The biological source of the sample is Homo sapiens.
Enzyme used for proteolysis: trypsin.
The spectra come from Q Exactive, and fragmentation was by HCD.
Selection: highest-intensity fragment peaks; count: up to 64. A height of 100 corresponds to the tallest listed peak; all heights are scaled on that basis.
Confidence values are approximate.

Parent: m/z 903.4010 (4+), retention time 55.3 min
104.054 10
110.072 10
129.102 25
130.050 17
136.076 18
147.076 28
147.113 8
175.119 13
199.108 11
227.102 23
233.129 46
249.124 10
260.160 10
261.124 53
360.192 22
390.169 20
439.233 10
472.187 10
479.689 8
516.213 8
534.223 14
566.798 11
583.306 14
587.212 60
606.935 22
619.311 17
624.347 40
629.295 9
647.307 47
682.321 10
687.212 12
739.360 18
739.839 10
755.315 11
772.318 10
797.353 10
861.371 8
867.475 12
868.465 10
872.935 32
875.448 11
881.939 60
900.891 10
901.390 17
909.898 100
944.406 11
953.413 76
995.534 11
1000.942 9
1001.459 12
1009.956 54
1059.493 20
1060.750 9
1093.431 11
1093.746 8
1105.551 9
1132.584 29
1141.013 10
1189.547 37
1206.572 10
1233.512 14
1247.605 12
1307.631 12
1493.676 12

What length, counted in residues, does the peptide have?
It contains 31 residues.

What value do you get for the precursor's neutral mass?
3609.575 Da. Working: subtract the proton mass 1.00728 from the m/z, then multiply by 4.

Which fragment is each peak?
immonium M 104.05 | immonium H 110.07 | immonium Y 136.08 | y1+ 175.12 | internal PE-CO 199.11 | internal PE 227.10 | a2+ 233.13 | b2+ 261.12 | internal PYV 360.19 | b3+ 390.17 | y3+ 439.23 | internal PEMN 472.19 | b5-H2O+ 516.21 | b5+ 534.22 | y9++ 566.80 | b6-CH4SO+ 583.31 | internal PEMND 587.21 | y15+++ 606.94 | a6+ 619.31 | y5+ 624.35 | b6-H2O+ 629.30 | b6+ 647.31 | internal PEDDDD 687.21 | y14++ 861.37 | y7+ 867.48 | y15-H2O++ 900.89 | y15-NH3++ 901.39 | y15++ 909.90 | y16-H2O++ 944.41 | y16++ 953.41 | y8+ 995.53 | y17-H2O++ 1000.94 | y17++ 1009.96 | y18++ 1059.49 | y9+ 1132.58 | y19++ 1141.01 | y20++ 1189.55 | b11+ 1233.51 | y10+ 1247.61

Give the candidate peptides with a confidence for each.
M[Oxidation]LESGLPEMNDPYVLSPEDDDDHQKDGKTYR
Confidence: secure, 99%
Not ruled out: -

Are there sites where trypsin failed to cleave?
2 missed, following K25 and K28.

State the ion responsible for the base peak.
At m/z 909.898: y15++, corresponding to the last 15 residues (PEDDDDHQKDGKTYR), charge 2+.

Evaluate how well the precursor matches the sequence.
The theoretical value, m/z 903.4042, yields a relative error of -3.5 ppm.

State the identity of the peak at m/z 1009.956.
The annotation at m/z 1009.956 is y17++, which stands for the last 17 residues (LSPEDDDDHQKDGKTYR), charge 2+.